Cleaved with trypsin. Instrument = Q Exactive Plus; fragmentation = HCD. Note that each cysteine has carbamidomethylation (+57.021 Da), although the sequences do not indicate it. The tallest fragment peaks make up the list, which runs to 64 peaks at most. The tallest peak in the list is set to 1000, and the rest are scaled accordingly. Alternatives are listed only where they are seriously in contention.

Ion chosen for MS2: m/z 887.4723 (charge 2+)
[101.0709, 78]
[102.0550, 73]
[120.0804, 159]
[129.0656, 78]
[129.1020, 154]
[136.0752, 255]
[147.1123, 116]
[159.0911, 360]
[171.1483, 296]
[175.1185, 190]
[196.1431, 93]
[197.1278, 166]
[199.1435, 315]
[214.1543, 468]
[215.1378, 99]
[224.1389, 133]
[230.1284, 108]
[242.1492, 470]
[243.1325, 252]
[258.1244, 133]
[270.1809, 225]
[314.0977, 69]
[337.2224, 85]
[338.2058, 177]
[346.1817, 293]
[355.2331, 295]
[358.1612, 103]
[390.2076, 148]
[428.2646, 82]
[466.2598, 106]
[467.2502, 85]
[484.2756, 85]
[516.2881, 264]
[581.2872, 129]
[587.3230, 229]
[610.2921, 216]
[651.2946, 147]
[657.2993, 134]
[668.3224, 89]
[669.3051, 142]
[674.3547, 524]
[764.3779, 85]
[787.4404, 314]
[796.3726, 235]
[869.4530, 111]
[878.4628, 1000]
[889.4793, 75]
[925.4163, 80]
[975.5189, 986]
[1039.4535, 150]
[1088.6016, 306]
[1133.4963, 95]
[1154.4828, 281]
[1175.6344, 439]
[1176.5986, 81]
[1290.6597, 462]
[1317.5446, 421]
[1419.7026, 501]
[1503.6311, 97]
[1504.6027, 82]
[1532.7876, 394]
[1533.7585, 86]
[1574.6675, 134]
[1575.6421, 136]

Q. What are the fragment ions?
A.
mz,ion
101.0709,a1
102.0550,E immonium
129.0656,AG internal
175.1185,y1
197.1278,TL-H2O internal
214.1543,a2
215.1378,TL internal
224.1389,b2-H2O
242.1492,b2
243.1325,LE internal
337.2224,b3-H2O
338.2058,b3-NH3
346.1817,y4
355.2331,b3
358.1612,LED internal
466.2598,b4-H2O
467.2502,b4-NH3
484.2756,b4
516.2881,y6
581.2872,b5-H2O
587.3230,y7
668.3224,b6-H2O
669.3051,b6-NH3
674.3547,y8
787.4404,y9
878.4628,prec-H2O 2+
975.5189,y11
1088.6016,y12
1175.6344,y13
1290.6597,y14
1419.7026,y15
1532.7876,y16

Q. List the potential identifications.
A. QLLEDSLSTLSAGLGGGR 99%
Probably mixed in: VVAWYDNEWGYSQR (2+), giving b2 199.1435, b3 270.1809, y3 390.2076, y5 610.2921, y6 796.3726, y7 925.4163, y8 1039.4535, y9 1154.4828, y10 1317.5446, y11 1503.6311, y12 1574.6675